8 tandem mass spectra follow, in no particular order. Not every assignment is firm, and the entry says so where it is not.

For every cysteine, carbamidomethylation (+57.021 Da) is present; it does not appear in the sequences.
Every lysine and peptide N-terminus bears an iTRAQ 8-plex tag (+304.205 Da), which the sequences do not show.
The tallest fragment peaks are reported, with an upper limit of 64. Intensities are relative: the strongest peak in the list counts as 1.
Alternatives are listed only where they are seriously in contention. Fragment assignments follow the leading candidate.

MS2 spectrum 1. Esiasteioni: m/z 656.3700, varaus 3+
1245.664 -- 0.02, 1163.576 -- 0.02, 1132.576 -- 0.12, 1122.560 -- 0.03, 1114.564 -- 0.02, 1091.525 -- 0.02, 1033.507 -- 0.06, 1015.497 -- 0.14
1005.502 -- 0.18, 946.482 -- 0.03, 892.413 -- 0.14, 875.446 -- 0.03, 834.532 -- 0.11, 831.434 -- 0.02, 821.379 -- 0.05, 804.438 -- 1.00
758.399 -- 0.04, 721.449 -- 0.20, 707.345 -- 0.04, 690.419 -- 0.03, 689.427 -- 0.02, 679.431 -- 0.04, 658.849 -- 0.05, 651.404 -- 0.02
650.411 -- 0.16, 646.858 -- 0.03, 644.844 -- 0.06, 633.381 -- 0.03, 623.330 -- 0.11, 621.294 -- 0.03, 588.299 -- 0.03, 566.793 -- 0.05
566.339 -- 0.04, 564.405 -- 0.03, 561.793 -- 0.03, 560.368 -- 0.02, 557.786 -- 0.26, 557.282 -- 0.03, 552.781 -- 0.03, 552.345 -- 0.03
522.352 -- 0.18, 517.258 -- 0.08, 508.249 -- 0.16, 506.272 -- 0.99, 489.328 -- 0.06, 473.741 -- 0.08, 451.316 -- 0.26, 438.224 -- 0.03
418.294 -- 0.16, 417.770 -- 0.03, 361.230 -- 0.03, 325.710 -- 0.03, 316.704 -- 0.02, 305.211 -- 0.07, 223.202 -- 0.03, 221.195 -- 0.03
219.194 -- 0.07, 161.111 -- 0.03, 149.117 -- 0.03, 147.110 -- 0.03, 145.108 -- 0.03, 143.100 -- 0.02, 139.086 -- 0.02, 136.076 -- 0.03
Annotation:
* 451.316 = y1 +K
* 522.352 = y2 +A
* 650.411 = y3 +Q
* 325.710 = y3++
* 721.449 = y4 +A
* 361.230 = y4++
* 834.532 = y5 +I
* 417.770 = y5++
* 707.345 = b4
* 875.446 = b6 +PA
* 946.482 = b7 +A
* 1033.507 = b8 +S
* 1132.576 = b9 +V
* 1245.664 = b10 +I
* 633.381 = y3-NH3
* 588.299 = b3-H2O
* 1015.497 = b8-H2O
* 1114.564 = b9-H2O
* 305.211 = cleaved tag
Proposed sequence: EGDTPAASVIAQAK as its M+1 isotope (secure, 99%)
Mods: only the fixed ones; From protein: Nitrate reductase (Q5EZ46); Order taken from the database: E1-T4, P5-A6

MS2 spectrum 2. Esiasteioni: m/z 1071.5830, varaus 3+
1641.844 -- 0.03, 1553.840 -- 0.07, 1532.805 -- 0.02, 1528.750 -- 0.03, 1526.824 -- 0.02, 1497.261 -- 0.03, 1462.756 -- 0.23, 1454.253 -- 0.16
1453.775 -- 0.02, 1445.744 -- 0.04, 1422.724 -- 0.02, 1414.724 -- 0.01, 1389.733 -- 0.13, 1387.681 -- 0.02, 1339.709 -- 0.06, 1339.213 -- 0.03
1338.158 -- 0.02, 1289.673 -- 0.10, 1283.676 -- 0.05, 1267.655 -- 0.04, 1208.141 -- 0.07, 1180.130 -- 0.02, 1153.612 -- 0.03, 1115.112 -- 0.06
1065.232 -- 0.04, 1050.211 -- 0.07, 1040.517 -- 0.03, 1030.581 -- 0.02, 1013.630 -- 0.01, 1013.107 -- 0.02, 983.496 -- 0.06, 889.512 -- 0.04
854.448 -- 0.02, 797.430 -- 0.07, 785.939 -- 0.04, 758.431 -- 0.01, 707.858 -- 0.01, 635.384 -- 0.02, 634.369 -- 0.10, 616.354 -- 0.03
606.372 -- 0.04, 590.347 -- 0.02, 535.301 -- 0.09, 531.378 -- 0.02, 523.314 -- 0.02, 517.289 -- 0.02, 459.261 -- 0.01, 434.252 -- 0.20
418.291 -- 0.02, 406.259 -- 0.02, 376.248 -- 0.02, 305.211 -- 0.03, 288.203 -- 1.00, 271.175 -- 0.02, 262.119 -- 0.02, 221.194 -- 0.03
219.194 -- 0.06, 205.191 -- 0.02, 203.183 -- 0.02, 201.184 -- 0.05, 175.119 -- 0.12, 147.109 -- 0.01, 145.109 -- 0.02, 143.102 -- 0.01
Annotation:
* 175.119 = y1 +R
* 288.203 = y2 +I
* 889.512 = y7
* 523.314 = y8++ +R
* 785.939 = y12++
* 1115.112 = y18++
* 1208.141 = y20++ +GE
* 1289.673 = y21++ +Y
* 1339.213 = y22++ +V
* 1389.733 = y23++ +T
* 434.252 = b1 +E
* 535.301 = b2 +T
* 634.369 = b3 +V
* 797.430 = b4 +Y
* 854.448 = b5 +G
* 983.496 = b6 +E
* 1040.517 = b7 +G
* 1153.612 = b8 +L
* 1267.655 = b9 +N
* 1414.724 = b10 +F
* 1528.750 = b11 +N
* 1641.844 = b12 +I
* 1462.756 = b22++
* 271.175 = y2-NH3
* 1553.840 = y12-NH3
* 517.289 = b2-H2O
* 616.354 = b3-H2O
* 1454.253 = b22-NH3++
* 406.259 = a1
* 606.372 = a3
* 1065.232 = p-H2O+++
* 262.119 = int NF
* 305.211 = cleaved tag
* 1339.709 = y22++ isotope
Proposed sequence: ETVYGEGLNFNIPWLERPIIYDIR as its M+1 isotope (secure, 99%)
Mods: only the fixed ones; From protein: Prohibitin (PHATRDRAFT_12799, B7G0J8); Order taken from the database: P13-E16, P18-D22

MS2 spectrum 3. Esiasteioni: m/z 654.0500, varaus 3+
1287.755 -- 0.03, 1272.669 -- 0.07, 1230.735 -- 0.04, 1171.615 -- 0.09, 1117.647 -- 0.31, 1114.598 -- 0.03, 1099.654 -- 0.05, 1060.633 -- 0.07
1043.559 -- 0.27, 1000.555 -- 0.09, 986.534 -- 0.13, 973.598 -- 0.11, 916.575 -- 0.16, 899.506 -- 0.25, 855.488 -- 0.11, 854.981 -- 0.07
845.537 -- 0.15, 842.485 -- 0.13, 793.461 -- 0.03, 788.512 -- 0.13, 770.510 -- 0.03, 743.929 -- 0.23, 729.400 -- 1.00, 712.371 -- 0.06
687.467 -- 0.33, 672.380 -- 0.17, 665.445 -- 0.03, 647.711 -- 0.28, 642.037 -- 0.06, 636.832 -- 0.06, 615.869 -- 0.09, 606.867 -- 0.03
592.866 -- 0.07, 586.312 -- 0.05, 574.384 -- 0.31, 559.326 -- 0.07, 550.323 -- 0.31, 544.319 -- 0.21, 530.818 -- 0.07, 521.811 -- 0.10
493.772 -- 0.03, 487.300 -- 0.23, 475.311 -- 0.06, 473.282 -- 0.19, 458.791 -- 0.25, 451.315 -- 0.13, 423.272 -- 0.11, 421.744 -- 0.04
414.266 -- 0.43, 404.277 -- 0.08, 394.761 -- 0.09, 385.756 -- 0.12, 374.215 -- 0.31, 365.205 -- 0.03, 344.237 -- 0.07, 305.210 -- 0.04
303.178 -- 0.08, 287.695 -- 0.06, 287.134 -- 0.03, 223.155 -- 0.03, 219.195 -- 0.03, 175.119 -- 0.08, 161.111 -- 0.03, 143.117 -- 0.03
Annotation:
* 175.119 = y1 +R
* 303.178 = y2 +Q
* 374.215 = y3 +A
* 473.282 = y4 +V
* 544.319 = y5 +A
* 672.380 = y6 +Q
* 729.400 = y7 +G
* 365.205 = y7++
* 842.485 = y8 +I
* 421.744 = y8++
* 899.506 = y9 +G
* 986.534 = y10 +S
* 493.772 = y10++
* 1043.559 = y11 +G
* 1114.598 = y12 +A
* 1171.615 = y13 +G
* 586.312 = y13++
* 1272.669 = y14 +T
* 636.832 = y14++
* 404.277 = b1 +V
* 475.311 = b2 +A
* 574.384 = b3 +V
* 687.467 = b4 +I
* 788.512 = b5 +T
* 845.537 = b6 +G
* 916.575 = b7 +A
* 973.598 = b8 +G
* 1060.633 = b9 +S
* 1117.647 = b10 +G
* 1230.735 = b11 +I
* 1287.755 = b12 +G
* 712.371 = y7-NH3
* 770.510 = b5-H2O
* 1099.654 = b10-H2O
* 647.711 = p-H2O+++
* 287.134 = int TGAG
* 305.210 = cleaved tag
Proposed sequence: VAVITGAGSGIGQAVAQR as its M+1 isotope (probable, 90%)
Mods: only the fixed ones; Order taken from the database: none

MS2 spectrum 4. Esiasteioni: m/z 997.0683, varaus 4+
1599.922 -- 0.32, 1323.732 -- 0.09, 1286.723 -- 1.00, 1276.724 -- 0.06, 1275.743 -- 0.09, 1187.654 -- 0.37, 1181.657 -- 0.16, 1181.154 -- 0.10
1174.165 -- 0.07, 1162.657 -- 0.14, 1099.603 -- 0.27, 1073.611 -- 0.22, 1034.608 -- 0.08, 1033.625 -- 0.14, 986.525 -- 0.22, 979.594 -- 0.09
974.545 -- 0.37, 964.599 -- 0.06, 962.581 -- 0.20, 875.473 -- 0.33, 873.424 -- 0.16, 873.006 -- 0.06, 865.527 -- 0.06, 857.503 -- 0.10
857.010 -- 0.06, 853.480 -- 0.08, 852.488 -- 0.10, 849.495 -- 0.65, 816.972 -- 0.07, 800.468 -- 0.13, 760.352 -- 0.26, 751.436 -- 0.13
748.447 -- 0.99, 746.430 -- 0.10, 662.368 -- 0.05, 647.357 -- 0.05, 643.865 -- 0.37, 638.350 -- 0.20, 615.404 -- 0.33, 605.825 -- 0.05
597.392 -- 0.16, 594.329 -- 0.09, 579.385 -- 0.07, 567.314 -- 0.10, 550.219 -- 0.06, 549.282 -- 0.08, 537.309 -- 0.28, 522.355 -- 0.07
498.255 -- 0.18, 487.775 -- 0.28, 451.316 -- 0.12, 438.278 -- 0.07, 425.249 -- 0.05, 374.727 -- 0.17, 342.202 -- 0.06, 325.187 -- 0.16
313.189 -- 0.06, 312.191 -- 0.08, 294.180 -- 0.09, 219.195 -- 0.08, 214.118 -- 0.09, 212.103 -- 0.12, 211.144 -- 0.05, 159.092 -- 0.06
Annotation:
* 451.316 = y1 +K
* 522.355 = y2 +A
* 748.447 = y4 +PE
* 374.727 = y4++
* 849.495 = y5 +T
* 425.249 = y5++
* 962.581 = y6 +I
* 1033.625 = y7 +A
* 1162.657 = y8 +E
* 1275.743 = y9 +L
* 1599.922 = y12 +PNI
* 800.468 = y12++
* 857.010 = y13++ +I
* 647.357 = b3 +IND
* 746.430 = b4 +V
* 875.473 = b5 +E
* 974.545 = b6 +V
* 1073.611 = b7 +V
* 1187.654 = b8 +N
* 1286.723 = b9 +V
* 211.144 = int PL
* 212.103 = int PN
* 214.118 = int VN
* 294.180 = int PLT-H2O
* 312.191 = int PLT
* 325.187 = int IPN
* 342.202 = int DLI
* 498.255 = int PLTAD
* 567.314 = int PNILE
* 638.350 = int PNILEA
Proposed sequence: INDVEVVNVPLTADFDLIIPNILEAITPEAK as its M+1 isotope (secure, 99%)
Mods: only the fixed ones; From protein: histidinol-phosphate transaminase (PHATRDRAFT_38891, B7G747); Order taken from the database: I1-D3, P10-I18, P20-I22, P28-E29

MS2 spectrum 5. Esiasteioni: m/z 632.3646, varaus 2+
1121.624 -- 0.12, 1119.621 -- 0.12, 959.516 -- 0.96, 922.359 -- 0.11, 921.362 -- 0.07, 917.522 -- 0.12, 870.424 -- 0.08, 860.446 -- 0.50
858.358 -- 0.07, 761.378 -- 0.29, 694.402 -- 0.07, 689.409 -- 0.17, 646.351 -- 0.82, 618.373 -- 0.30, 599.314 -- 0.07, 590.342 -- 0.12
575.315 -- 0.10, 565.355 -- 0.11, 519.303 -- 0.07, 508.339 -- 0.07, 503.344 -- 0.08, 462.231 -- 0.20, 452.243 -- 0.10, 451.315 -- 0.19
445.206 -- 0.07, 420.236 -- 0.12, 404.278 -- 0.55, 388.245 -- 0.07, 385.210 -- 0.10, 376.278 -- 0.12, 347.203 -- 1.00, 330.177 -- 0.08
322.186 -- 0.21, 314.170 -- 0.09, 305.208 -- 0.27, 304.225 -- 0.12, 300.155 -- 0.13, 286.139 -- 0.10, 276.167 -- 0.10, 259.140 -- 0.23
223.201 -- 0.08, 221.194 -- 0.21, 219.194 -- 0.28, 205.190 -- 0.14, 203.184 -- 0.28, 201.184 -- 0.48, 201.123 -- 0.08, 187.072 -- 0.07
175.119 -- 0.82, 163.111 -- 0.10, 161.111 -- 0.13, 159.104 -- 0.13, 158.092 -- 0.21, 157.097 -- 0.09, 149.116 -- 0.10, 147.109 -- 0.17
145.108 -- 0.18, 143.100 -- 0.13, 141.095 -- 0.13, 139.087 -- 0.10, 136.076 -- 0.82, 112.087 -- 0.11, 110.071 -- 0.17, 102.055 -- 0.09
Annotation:
* 175.119 = y1 +R
* 276.167 = y2 +T
* 347.203 = y3 +A
* 462.231 = y4 +N[+0.9840]
* 575.315 = y5 +L
* 646.351 = y6 +A
* 761.378 = y7 +D
* 860.446 = y8 +V
* 404.278 = b1 +V
* 503.344 = b2 +V
* 618.373 = b3 +D
* 689.409 = b4 +A
* 917.522 = b6 +LN[+0.9840]
* 158.092 = y1-NH3
* 259.140 = y2-NH3
* 330.177 = y3-NH3
* 445.206 = y4-NH3
* 187.072 = int DA
* 286.139 = int VDA
* 300.155 = int DAL
* 112.087 = imm(R-NH3)
Proposed sequence: VVDALN[+0.9840]ATR (secure, 99%)
Mods: deamidation on N6; Precursor error: +0.7 ppm; From protein: Mitochondria-targeted chaperonin (CPN60_1, B7FQ72); Order taken from the database: none

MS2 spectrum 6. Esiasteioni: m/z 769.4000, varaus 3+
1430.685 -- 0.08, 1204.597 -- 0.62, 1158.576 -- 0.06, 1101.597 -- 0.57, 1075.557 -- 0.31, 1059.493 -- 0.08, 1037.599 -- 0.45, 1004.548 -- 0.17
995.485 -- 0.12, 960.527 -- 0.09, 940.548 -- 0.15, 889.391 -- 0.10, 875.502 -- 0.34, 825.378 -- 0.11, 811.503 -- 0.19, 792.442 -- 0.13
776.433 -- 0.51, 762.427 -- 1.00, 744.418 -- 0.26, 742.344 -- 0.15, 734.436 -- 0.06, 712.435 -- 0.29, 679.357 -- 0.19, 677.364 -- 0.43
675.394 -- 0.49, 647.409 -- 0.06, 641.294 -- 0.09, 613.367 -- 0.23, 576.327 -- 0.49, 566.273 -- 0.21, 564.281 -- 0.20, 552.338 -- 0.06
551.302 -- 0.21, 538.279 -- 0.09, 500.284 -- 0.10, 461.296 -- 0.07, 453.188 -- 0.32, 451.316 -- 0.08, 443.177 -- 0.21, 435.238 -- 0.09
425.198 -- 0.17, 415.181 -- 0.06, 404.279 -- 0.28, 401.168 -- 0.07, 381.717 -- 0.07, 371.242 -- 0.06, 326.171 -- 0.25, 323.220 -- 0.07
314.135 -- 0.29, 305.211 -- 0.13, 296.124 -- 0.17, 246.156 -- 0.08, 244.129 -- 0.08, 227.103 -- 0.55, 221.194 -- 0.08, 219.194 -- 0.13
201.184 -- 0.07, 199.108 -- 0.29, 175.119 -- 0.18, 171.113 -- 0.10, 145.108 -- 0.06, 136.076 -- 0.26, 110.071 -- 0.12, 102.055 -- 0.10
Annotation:
* 175.119 = y1 +R
* 435.238 = y3 +M[+15.9949]L
* 564.281 = y4 +E
* 677.364 = y5 +L
* 776.433 = y6 +V
* 875.502 = y7 +V
* 1004.548 = y8 +E
* 1101.597 = y9 +P
* 551.302 = y9++
* 404.279 = b1 +V
* 576.327 = b3 +GD
* 675.394 = b4 +V
* 762.427 = b5 +S
* 960.527 = b7 +PT
* 1075.557 = b8 +D
* 1204.597 = b9 +E
* 1430.685 = b11 +PE
* 371.242 = y3-CH4SO
* 500.284 = y4-CH4SO
* 613.367 = y5-CH4SO
* 712.435 = y6-CH4SO
* 811.503 = y7-CH4SO
* 940.548 = y8-CH4SO
* 1037.599 = y9-CH4SO
* 744.418 = b5-H2O
* 734.436 = a5
* 171.113 = int PT-CO
* 199.108 = int PT
* 227.103 = int EP
* 296.124 = int PTD-H2O
* 314.135 = int PTD
* 326.171 = int PEV
* 401.168 = int SPTD
* 443.177 = int PTDE
* 102.055 = imm(E)
* 305.211 = cleaved tag
Proposed sequence: VGDVSPTDEPEVVLEM[+15.9949]LR as its M+1 isotope (secure, 99%)
Mods: oxidation on M16; From protein: non-specific serine/threonine protein kinase (PTTT1_LOCUS36315, A0A8J9X7A0); Order taken from the database: G2-D3, P6-T7, M16-L17

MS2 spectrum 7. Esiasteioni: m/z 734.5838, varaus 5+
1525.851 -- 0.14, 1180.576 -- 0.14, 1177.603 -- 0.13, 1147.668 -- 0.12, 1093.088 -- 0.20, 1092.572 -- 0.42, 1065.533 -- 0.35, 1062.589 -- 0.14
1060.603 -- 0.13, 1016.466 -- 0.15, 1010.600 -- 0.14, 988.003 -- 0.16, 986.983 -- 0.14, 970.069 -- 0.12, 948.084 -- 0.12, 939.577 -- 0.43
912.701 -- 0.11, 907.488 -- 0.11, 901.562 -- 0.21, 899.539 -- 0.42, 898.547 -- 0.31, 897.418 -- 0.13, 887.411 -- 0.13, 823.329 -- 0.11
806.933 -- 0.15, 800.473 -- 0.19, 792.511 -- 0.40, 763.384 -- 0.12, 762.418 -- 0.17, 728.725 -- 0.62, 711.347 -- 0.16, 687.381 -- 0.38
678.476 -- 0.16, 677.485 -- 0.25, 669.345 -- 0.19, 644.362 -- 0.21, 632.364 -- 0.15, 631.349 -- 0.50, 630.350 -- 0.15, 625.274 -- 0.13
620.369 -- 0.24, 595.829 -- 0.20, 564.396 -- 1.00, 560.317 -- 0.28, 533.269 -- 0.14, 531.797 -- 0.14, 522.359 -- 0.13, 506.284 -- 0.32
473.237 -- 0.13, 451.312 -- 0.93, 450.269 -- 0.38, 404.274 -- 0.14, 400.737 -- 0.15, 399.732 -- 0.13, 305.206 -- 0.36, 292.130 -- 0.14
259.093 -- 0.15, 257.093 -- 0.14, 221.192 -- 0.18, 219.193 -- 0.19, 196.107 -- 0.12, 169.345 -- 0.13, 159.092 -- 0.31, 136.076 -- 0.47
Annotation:
* 711.347 = y5
* 1065.533 = y9
* 533.269 = y9++
* 1180.576 = y10 +D
* 806.933 = y11++ +K
* 1092.572 = y16++
* 728.725 = y16+++
* 506.284 = b2 +NS
* 669.345 = b3 +Y
* 887.411 = b4 +W[+31.9898]
* 1016.466 = b5 +E
* 473.237 = int PLFD
* 136.076 = imm(Y)
* 159.092 = imm(W)
Proposed sequence: NSYW[+31.9898]ELWGLPLFDVKDPASVM[+15.9949]FELR (uncertain, 40%)

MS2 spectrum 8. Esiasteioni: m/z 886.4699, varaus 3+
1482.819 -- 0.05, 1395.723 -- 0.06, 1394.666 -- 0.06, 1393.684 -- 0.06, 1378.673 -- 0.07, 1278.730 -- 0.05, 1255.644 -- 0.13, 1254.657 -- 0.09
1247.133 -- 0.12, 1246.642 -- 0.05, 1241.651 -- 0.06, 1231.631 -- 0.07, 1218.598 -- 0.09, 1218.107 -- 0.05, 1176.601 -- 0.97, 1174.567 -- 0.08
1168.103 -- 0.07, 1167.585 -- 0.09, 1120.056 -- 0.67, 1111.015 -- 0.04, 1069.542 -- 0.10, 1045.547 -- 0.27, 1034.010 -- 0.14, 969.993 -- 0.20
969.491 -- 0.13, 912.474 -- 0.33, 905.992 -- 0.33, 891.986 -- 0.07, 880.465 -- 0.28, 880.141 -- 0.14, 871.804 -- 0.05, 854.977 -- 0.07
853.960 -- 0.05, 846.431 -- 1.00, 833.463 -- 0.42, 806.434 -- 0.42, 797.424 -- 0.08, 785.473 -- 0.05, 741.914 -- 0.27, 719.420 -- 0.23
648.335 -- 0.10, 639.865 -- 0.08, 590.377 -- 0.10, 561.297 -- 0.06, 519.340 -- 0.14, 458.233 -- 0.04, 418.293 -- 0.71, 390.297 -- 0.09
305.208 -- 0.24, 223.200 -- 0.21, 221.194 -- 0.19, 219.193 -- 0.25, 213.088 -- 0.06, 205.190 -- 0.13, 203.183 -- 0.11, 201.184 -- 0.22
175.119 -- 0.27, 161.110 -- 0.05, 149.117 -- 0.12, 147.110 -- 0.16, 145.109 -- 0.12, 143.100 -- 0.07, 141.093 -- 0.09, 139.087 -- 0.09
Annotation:
* 175.119 = y1 +R
* 561.297 = y5
* 648.335 = y6 +S
* 846.431 = y8 +PT
* 1278.730 = y9 +K
* 639.865 = y9++
* 1482.819 = y11 +GF
* 741.914 = y11++
* 806.434 = y12++ +E
* 912.474 = y14++ +PD
* 969.491 = y15++ +N
* 1034.010 = y16++ +E
* 1069.542 = y17++ +A
* 1120.056 = y18++ +T
* 418.293 = b1 +I
* 519.340 = b2 +T
* 590.377 = b3 +A
* 719.420 = b4 +E
* 833.463 = b5 +N
* 1045.547 = b7 +PD
* 1378.673 = b10 +EGF
* 905.992 = b11++ +K
* 1241.651 = b18++
* 797.424 = y12-H2O++
* 1168.103 = b17-H2O++
* 390.297 = a1
* 880.141 = p-H2O+++
* 880.465 = p-NH3+++
* 213.088 = int PD
* 969.993 = y15++ isotope
Proposed sequence: ITAENPDEGFKPTSGSIER as its M+1 isotope (secure, 99%)
Mods: only the fixed ones; From protein: Acetyl-coa carboxylase (ACC1, B7G7S4); Order taken from the database: P6-D7, G9-F10, P12-T13, G15-E18

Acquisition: Sample species: Phaeodactylum tricornutum. Digestion: trypsin. Measurements were performed with LTQ Orbitrap Velos as the instrument.